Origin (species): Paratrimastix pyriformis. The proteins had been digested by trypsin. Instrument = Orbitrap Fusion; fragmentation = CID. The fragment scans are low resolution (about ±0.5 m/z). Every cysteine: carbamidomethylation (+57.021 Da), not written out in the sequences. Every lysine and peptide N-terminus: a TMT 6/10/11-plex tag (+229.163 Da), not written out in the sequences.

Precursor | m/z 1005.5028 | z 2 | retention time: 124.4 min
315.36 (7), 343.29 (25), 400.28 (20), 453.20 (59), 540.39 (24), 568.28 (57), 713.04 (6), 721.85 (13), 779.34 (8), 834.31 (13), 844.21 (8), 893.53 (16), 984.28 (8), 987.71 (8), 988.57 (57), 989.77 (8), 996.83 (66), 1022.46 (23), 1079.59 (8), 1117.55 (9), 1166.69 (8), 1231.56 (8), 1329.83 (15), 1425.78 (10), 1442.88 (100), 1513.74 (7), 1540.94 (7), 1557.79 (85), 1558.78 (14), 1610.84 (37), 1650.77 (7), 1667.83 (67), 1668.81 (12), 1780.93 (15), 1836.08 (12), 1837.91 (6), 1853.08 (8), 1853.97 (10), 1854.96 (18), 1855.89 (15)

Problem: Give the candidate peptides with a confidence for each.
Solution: LGPAPNNEGSYLDMFR
Confidence: almost certain

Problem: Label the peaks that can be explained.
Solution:
  315.36 a1
  343.29 b1
  400.28 b2
  453.20 y3
  540.39 a4
  568.28 y4
  713.04 y12-H2O²⁺
  721.85 y12²⁺
  779.34 b6
  834.31 y15²⁺
  844.21 y6
  893.53 b7
  988.57 y8
  989.77 y8 iso1
  996.83 prec-H2O²⁺
  1022.46 b8
  1079.59 b9
  1117.55 y9
  1166.69 b10
  1231.56 y10
  1329.83 b11
  1425.78 b12-NH3
  1442.88 b12 or y12
  1513.74 y13
  1540.94 b13-NH3
  1557.79 b13
  1558.78 b13 iso1
  1610.84 y14
  1650.77 y15-NH3
  1667.83 y15
  1668.81 y15 iso1
  1836.08 b15

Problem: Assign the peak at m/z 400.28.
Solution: The annotation at m/z 400.28 is b2, which stands for the first 2 residues (LG), charge 1+.

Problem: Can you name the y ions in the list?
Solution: y3, y4, y6, y8, y9, y10, y12, y13, y14 and y15.

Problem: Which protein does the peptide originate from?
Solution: WASH complex subunit 4 (PAPYR_618, A0ABQ8UUT7), residues 907 to 922.

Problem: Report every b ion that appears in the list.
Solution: b1, b2, b6, b7, b8, b9, b10, b11, b13 and b15.